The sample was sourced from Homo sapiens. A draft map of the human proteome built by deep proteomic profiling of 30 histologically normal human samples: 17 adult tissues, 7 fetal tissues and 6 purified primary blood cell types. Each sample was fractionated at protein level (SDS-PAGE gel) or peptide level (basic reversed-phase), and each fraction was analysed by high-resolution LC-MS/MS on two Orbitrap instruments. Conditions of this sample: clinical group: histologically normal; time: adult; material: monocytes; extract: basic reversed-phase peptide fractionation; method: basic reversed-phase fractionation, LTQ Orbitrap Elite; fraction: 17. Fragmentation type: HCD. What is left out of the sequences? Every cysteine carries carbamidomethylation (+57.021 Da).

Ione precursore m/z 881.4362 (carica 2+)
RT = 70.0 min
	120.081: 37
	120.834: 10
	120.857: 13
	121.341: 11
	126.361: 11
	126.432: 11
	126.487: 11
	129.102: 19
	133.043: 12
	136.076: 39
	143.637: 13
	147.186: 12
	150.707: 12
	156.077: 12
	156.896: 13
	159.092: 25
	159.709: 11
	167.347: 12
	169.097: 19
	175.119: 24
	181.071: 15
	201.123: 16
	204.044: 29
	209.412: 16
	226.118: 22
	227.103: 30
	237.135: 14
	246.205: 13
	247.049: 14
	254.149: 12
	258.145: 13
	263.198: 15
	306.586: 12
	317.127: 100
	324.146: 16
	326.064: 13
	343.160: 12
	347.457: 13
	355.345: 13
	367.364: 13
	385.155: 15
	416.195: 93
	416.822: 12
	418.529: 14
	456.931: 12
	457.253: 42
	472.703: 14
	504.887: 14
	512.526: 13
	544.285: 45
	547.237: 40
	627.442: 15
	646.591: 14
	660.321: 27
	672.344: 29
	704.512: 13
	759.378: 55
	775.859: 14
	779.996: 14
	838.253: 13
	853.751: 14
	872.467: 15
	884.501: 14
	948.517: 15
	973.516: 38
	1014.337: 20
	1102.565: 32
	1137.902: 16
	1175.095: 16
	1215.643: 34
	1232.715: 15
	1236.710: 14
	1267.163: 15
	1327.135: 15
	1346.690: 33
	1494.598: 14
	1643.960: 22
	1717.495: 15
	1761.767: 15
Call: (+43.01)-CLVMLETLSQSPQGR
Posterior probability: 99%
PTMs: carbamylation on the N-terminus | Chemical formula: C72H124N22O25S2 | Monoisotopic mass: 1760.8549 Da | Matched intensity: 40% | Bond coverage: 12 of 14 | Protein match: Poly(rC)-binding protein 1 (PCBP1, Q15365) | Protein positions: 163-177 | Organism: Homo sapiens | Precursor neutral mass: 1760.858 Da | Residues whose order the peaks leave open: P12-G14
Annotation: imm. C(cam) 133.043, y1 175.119, b1 204.044, b2 317.127, b3 416.195, y4 457.253, y5 544.285, b4 547.237, b5 660.321, y6 672.344, y7 759.378, y8 872.467, y9 973.516, y10 1102.565, y11 1215.643, y12 1346.690